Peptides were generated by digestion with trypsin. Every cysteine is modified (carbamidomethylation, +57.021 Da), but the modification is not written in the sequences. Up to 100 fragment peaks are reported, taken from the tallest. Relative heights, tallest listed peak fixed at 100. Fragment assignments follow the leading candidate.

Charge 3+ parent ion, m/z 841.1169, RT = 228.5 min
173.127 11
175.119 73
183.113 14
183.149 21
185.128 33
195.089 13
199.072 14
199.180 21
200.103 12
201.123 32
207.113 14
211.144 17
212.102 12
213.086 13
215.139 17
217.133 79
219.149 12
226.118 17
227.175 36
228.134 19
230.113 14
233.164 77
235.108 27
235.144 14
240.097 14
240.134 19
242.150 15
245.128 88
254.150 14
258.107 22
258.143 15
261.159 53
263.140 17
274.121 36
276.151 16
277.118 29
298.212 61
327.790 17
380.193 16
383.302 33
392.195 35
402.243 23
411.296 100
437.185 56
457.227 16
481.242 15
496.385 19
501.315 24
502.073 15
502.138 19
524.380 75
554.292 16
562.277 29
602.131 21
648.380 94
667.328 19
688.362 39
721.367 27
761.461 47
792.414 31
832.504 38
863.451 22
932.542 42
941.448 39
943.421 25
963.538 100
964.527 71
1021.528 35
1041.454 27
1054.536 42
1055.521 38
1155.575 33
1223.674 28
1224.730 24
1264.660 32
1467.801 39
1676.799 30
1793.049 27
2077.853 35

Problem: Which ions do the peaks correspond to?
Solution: y1 (175.119), y4 (402.243), y5 (501.315), y6 (648.380), y7 (761.461), y8 (832.504), y9 (963.538), y11 (1223.674), y13 (1467.801), b2 (195.089), b4 (437.185), b8 (941.448), b9 (1054.536), internal GGL (228.134), internal PFF (392.195)

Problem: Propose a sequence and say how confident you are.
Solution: GHQNYLEVLPFFLMALFVGGLR
Match probability: 99%
Also possible: none found

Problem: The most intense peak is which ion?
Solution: The identity of the m/z 963.538 peak is y9: the last 9 residues (MALFVGGLR), charge 1+.

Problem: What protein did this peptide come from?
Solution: Glutathione S-transferase 3, mitochondrial (A0A5K4FCX1), residues 71 to 92.

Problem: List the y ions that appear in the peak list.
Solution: y1, y4, y5, y6, y7, y8, y9, y11 and y13.

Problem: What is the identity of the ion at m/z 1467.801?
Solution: The identity of the m/z 1467.801 peak is y13: the last 13 residues (PFFLMALFVGGLR), charge 1+.